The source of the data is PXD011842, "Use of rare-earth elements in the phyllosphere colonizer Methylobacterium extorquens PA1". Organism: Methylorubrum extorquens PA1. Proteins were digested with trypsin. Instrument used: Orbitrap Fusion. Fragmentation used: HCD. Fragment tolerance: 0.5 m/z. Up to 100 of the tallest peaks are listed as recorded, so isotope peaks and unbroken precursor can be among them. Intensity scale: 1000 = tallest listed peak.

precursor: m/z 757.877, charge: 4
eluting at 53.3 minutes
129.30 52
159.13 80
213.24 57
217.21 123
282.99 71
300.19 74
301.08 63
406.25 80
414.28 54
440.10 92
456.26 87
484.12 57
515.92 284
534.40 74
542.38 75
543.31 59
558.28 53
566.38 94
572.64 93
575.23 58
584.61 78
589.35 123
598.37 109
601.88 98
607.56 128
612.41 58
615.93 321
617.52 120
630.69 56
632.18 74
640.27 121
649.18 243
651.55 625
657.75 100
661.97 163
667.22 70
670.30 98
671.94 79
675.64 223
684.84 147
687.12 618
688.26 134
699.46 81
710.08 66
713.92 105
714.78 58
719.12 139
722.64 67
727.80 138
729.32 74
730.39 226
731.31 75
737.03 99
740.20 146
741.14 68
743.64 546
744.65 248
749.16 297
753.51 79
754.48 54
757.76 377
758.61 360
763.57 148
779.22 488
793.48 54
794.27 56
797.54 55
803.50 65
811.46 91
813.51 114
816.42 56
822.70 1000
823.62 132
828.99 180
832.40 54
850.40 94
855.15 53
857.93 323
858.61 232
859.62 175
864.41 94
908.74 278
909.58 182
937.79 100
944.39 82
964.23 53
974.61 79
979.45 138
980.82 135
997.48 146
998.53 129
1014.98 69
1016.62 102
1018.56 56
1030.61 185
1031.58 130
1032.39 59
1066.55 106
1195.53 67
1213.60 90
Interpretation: EAVRPEEGESETASALAASLGDKPVQGSSR (99%)
Mods: none | Molecular formula: C124H206N38O50 | Theoretical neutral mass: 3027.4745 Da | Bond coverage: 16 of 29 | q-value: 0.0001 | Stretches of unproven order: E1-V3, P5-E7, G8-E9, S10-E11, S19-L20, G21-D22, P24-V25, Q26-R30
Matched peaks: 300.19 [b3], 456.26 [b4], 515.92 [y10(2+)], 534.40 [y5], 572.64 [y18(3+) or y11(2+)], 607.56 [b11(2+)], 615.93 [y12(2+)], 651.55 [y13(2+)], 687.12 [y14(2+)], 730.39 [y7], 731.31 [y7 M+1], 737.03 [b14(2+)], 740.20 [y23(3+)], 743.64 [y15(2+)], 763.57 [b15-H2O(2+)], 779.22 [y16(2+)], 793.48 [b7-H2O], 811.46 [b7], 822.70 [y17(2+)], 828.99 [b16(2+)], 850.40 [b8-H2O], 857.93 [y18(2+)], 858.61 [y8], 864.41 [b17(2+)], 908.74 [y19(2+)], 979.45 [b9-H2O], 997.48 [b9], 1016.62 [y21(2+)], 1030.61 [y10], 1031.58 [y10 M+1], 1066.55 [b10-H2O], 1195.53 [b11-H2O], 1213.60 [b11]